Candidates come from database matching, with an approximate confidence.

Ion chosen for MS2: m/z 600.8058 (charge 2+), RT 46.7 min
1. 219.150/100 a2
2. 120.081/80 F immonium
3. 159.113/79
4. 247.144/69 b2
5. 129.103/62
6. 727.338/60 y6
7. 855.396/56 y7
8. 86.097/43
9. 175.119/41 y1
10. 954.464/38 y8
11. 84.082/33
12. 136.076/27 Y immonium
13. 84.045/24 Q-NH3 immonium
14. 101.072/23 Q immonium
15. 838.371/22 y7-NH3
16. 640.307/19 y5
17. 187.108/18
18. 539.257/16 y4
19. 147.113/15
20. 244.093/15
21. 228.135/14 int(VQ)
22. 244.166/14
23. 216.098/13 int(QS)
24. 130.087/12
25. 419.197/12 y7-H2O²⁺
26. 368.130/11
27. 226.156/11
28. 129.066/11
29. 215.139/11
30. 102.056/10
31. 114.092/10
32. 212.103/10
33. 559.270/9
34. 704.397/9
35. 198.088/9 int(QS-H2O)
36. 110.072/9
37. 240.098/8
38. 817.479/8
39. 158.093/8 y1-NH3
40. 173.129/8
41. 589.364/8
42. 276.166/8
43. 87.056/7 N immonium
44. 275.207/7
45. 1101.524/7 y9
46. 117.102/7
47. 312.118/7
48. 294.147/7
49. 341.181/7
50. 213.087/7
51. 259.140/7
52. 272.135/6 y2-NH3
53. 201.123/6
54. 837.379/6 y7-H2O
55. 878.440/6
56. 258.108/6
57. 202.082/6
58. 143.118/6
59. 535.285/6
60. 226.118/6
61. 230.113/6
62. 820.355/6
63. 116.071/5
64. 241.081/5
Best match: VFVQSTSYNR 0.99
Monoisotopic mass: 1199.5935 Da; Mass error: +3.0 ppm; Intensity explained: 55%; Bond coverage: 7 of 9; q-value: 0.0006; Observed mass: 1199.597 Da

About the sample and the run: Recorded for this sample: organism: Montipora capitata; material: coral tissue and skeletal matrix. The digest was prepared with trypsin. Instrument: Q Exactive; fragmentation: HCD.